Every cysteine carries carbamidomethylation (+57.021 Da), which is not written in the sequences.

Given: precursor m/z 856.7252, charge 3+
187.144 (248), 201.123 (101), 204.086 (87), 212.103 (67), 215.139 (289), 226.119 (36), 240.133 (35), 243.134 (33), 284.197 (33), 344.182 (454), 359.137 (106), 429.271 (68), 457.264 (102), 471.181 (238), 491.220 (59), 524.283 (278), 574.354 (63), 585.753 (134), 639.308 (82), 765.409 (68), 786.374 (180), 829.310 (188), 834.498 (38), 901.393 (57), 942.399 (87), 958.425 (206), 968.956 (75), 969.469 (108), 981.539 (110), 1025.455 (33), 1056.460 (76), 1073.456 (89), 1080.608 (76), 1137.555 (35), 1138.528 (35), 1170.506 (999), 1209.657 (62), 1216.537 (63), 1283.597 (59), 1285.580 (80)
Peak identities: 524.283 y4, 639.308 y5, 786.374 y6, 901.393 y7, 958.425 y8, 1073.456 y9, 1170.506 y10, 585.753 y10++, 1283.597 y11, 1056.460 y19++, 215.139 b2, 344.182 b3, 457.264 b4, 1138.528 b11, 1285.580 b12, 187.144 a2, 429.271 a4, 212.103 internal PN, 243.134 internal LE, 359.137 internal PNM[Oxidation], 471.181 internal PGNSD
Ranked matches: {"TLEIPGNSDPNM[Oxidation]IPDGDFN[Deamidated]SYVR": "70%", "TLEIP[Oxidation]GNSDPNMIPDGDFN[Deamidated]SYVR": "25%"}

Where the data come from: The sample derives from Homo sapiens. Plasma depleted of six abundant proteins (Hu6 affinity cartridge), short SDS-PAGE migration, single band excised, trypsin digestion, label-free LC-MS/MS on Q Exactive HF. Cleavage enzyme: trypsin. The instrument was Q Exactive HF.